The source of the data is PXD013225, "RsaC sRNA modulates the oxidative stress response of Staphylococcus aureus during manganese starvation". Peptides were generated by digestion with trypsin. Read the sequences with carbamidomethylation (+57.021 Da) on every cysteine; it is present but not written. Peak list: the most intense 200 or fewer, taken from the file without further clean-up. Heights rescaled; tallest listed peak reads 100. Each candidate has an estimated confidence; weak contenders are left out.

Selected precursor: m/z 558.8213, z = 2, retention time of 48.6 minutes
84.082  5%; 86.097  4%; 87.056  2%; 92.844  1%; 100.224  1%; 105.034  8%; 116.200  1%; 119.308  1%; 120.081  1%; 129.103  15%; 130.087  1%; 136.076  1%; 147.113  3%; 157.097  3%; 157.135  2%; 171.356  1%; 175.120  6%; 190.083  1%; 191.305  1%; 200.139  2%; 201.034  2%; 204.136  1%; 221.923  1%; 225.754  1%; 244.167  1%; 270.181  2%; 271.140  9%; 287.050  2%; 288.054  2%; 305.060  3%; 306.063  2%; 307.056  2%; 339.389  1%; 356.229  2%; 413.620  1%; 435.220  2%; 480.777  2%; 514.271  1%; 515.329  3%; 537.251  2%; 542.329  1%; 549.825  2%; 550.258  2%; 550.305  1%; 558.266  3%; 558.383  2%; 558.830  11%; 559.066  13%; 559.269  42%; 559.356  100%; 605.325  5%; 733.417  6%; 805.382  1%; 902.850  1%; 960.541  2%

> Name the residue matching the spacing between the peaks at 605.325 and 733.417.
A residue mass of 128.095, that of lysine (K), matches the observed gap of 128.092.

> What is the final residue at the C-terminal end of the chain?
Lysine, symbol K.

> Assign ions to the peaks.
[(129.103, "a2"), (271.140, "b3"), (733.417, "y8"), (605.325, "y7"), (84.082, "K-NH3 immonium"), (86.097, "L/I immonium"), (147.113, "y1"), (157.097, "b2"), (356.229, "int NIK"), (480.777, "y10++"), (435.220, "y5"), (87.056, "N immonium"), (200.139, "int KA"), (960.541, "y10"), (130.087, "y1-NH3"), (204.136, "y2"), (550.305, "prec-NH3++")]

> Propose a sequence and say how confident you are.
GVNIKAVSGSGK
Probability: 99%

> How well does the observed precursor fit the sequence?
m/z (calc) = 558.8222; error = -1.6 ppm.

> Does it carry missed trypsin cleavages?
1; cleavage was missed after K5.

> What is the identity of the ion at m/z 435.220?
m/z 435.220 corresponds to y5, i.e. the last 5 residues (SGSGK), charge 1+.